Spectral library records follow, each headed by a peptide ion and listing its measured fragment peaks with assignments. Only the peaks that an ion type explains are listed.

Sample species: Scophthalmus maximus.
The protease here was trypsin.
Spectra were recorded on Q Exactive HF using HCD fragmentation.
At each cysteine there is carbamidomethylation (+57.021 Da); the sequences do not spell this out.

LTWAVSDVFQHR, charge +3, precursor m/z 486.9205
120.081 408 imm. F
143.118 325 AV-CO internal
159.092 999 imm. W
171.113 144 AV internal
175.119 267 y1
187.144 557 a2
215.139 263 b2
230.129 236 WA-CO internal
258.123 391 WA internal
312.176 139 y2
440.235 227 y3
444.722 171 y7^2
494.252 213 y8^2
529.774 343 y9^2
587.306 321 y4
686.373 303 y5
801.390 184 y6
888.436 831 y7
987.495 426 y8
1058.539 336 y9
Assignment confidence: 0.99

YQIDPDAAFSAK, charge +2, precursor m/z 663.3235
120.081 58 imm. F
129.102 175 y1-H2O
136.076 999 imm. Y
147.113 62 y1
213.086 42 DP internal
275.103 115 b2-NH3
292.129 490 b2
305.182 40 y3
403.704 40 y8^2
452.252 56 y4
523.286 41 y5
572.784 58 y11-H2O^2
594.324 69 y6
806.404 495 y8
921.432 257 y9
1034.516 375 y10
1145.547 56 y11-NH3
Assignment confidence: 0.99